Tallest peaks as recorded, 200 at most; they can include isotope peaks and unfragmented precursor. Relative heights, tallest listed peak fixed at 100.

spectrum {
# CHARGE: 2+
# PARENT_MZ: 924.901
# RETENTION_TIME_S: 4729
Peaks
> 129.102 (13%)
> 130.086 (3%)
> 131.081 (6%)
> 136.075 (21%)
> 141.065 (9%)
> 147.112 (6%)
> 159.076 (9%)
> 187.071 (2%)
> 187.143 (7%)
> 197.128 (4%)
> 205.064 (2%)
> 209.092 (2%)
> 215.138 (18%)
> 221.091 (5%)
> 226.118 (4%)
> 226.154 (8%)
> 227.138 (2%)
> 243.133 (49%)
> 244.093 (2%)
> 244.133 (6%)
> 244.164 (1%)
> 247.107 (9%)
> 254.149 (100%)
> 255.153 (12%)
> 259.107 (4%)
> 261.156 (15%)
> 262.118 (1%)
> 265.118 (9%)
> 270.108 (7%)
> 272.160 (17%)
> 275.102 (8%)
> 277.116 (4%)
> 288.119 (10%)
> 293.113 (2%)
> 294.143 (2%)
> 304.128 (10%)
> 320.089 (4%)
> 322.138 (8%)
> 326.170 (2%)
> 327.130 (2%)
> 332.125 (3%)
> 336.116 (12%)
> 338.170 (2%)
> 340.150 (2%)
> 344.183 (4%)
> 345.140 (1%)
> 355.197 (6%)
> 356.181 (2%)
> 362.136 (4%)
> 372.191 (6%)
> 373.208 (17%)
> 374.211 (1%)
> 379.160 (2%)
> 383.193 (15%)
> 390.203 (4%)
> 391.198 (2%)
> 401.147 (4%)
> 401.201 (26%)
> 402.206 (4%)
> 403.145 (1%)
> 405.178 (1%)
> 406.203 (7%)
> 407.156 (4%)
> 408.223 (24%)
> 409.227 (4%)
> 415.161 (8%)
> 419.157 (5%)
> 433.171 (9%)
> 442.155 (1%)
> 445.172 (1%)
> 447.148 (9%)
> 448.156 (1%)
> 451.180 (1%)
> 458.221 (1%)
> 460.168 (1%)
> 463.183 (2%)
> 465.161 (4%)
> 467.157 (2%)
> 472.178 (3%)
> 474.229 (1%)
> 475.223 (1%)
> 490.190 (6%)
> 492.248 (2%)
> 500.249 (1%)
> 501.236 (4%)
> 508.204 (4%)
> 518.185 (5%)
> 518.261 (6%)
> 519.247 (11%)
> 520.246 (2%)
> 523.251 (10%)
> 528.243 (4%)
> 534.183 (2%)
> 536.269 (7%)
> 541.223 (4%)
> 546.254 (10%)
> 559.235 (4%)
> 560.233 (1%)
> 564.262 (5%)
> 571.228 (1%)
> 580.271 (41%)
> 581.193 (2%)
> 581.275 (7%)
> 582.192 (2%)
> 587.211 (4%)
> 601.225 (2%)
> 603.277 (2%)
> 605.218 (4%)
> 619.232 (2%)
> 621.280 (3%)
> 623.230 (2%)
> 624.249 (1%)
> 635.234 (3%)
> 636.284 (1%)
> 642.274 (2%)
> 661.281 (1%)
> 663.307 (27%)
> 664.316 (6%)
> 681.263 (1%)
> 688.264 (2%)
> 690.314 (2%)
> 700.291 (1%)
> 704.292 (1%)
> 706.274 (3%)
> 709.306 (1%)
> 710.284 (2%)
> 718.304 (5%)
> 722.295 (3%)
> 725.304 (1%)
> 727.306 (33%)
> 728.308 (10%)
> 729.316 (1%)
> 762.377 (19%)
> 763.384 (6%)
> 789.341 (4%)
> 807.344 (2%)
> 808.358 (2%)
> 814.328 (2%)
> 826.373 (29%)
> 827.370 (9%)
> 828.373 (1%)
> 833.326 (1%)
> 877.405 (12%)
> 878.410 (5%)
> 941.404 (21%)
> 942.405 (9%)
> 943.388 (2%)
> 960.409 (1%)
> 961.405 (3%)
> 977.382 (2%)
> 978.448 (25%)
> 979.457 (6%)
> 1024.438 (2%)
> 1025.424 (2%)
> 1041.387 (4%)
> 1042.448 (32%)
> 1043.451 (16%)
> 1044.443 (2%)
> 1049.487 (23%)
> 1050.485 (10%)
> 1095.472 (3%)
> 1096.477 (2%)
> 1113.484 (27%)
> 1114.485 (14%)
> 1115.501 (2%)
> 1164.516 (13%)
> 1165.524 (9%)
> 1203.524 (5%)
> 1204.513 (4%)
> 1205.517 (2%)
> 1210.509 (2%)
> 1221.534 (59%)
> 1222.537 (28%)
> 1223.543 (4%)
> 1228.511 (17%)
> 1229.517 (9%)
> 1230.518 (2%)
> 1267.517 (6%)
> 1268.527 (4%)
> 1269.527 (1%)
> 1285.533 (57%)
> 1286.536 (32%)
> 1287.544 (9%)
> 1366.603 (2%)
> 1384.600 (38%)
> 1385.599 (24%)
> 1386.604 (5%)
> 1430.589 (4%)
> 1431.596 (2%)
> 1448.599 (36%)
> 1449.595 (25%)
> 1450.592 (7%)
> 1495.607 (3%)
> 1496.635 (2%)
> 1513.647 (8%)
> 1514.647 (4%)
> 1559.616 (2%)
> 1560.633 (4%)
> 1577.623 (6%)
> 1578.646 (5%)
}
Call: GTLEYGDATDVM(ox)GDFNK
P(correct): 99%
Chemical formula: C78H117N19O31S | Backbone bonds with an ion: 15 of 16 | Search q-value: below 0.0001 | Precursor neutral mass: 1847.787 Da
Ions assigned: 254.149 = b3-H2O; 1221.534 = y12-CH4SO; 1285.533 = y12; 243.133 = int. LE; 580.271 = y5; 1384.600 = y13-CH4SO; 1448.599 = y13; 727.306 = y6; 1286.536 = y12+i; 1042.448 = y9; 826.373 = y7; 1222.537 = y12-CH4SO+i; 1113.484 = y10; 663.307 = y6-CH4SO; 401.201 = b4; 978.448 = y9-CH4SO; 1449.595 = y13+i; 408.223 = y3; 1385.599 = y13-CH4SO+i; 1049.487 = y10-CH4SO; 136.075 = Y immonium; 941.404 = y8; 762.377 = y7-CH4SO; 215.138 = int. TL; 1228.511 = y11; 373.208 = a4; 272.160 = b3; 1043.451 = y9+i; 383.193 = b4-H2O; 261.156 = y2; 1114.485 = y10+i; 1164.516 = y11-CH4SO; 129.102 = y1-H2O; 255.153 = b3-H2O+i; 877.405 = y8-CH4SO; 336.116 = int. YGD; 1050.485 = y10-CH4SO+i; 523.251 = y4; 728.308 = y6+i; 546.254 = b5-H2O; 288.119 = int. DAT; 1229.517 = y11+i; 942.405 = y8+i; 265.118 = int. EY-CO; 827.370 = y7+i; 1287.544 = y12+2i; 159.076 = b2; 141.065 = b2-H2O; 1165.524 = y11-CH4SO+i; 275.102 = int. EY-H2O; 1513.647 = y14-CH4SO; 581.275 = y5+i; 270.108 = int. DAT-H2O; 1450.592 = y13+2i; 187.143 = int. TL-CO; 536.269 = a5; 1267.517 = y12-H2O; 979.457 = y9-CH4SO+i; 147.112 = y1; 763.384 = y7-CH4SO+i; 244.133 = int. LE+i; 664.316 = y6-CH4SO+i; 131.081 = a2; 1386.604 = y13-CH4SO+2i; 419.157 = int. DVM(ox)G; 718.304 = b7-H2O; 878.410 = y8-CH4SO+i; 221.091 = int. YG; 564.262 = b5; 1430.589 = y13-H2O; 1223.543 = y12-CH4SO+2i; 409.227 = y3+i; 789.341 = b8-H2O; 407.156 = int. YGDA; 344.183 = int. TLE; 1514.647 = y14-CH4SO+i; 1268.527 = y12-H2O+i; 402.206 = b4+i; 197.128 = int. TL-H2O; 362.136 = int. DVM(ox); 465.161 = int. EYGD; 320.089 = int. M(ox)GD; 130.086 = y1-NH3; 621.280 = b6; 1095.472 = y10-H2O; 293.113 = int. EY; 326.170 = int. TLE-H2O; 1431.596 = y13-H2O+i; 391.198 = y3-NH3; 1559.616 = y14-H2O; 808.358 = y7-H2O; 603.277 = b6-H2O; 463.183 = int. TDVM(ox); 710.284 = y6-NH3; 1210.509 = y11-H2O; 244.093 = int. GDA; 467.157 = int. M(ox)GDF; 187.071 = int. DA; 205.064 = int. M(ox)G; 807.344 = b8; 1096.477 = y10-H2O+i; 1025.424 = y9-NH3; 1230.518 = y11+2i; 1024.438 = y9-H2O; 244.164 = a3; 403.145 = int. DATD; 374.211 = a4+i; 345.140 = int. GDAT; 1269.527 = y12-H2O+2i; 729.316 = y6+2i; 262.118 = int. FN; 828.373 = y7+2i

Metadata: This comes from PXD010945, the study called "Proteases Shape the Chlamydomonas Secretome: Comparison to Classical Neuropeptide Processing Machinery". Taxonomy: Chlamydomonas reinhardtii. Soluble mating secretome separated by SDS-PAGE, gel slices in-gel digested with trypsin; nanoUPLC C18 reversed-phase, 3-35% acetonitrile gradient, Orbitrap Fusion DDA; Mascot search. The sample: material: soluble secretome of mating gametes; extract: SDS-PAGE gel slice, tryptic digest. Protease used: trypsin. Acquired on Orbitrap Fusion.